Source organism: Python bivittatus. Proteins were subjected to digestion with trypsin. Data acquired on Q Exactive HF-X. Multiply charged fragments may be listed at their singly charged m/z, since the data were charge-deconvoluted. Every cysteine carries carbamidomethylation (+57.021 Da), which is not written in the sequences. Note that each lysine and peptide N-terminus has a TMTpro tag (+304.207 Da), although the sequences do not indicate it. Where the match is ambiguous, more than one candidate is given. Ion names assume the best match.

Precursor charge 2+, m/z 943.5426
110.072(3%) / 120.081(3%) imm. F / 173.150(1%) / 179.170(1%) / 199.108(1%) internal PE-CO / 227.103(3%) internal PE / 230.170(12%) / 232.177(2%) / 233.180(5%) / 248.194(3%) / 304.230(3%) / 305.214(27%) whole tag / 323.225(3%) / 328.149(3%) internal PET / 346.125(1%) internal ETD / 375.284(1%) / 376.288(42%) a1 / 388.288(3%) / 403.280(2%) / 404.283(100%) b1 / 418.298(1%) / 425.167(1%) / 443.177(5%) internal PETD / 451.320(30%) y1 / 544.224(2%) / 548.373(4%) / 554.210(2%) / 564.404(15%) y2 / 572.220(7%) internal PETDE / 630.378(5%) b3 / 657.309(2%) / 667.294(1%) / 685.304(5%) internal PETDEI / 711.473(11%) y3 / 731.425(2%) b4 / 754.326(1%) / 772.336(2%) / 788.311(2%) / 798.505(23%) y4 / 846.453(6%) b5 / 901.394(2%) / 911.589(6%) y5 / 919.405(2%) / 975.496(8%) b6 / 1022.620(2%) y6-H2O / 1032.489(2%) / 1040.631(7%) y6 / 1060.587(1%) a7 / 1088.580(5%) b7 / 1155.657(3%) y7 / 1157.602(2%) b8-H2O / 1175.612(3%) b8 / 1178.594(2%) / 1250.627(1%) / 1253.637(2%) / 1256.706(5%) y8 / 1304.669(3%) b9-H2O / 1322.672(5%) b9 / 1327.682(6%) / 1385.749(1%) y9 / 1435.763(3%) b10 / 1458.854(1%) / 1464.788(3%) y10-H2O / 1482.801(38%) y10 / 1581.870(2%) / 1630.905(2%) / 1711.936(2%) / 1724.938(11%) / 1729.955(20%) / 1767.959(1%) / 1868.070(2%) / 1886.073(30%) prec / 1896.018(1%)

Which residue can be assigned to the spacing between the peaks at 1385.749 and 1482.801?
For a gap of 97.052, the match is proline (P), with residue mass 97.053.

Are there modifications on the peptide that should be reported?
Modifications to report: none.

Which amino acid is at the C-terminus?
Lysine (K)

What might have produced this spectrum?
VPETDEISFLK
Posterior probability: 0.99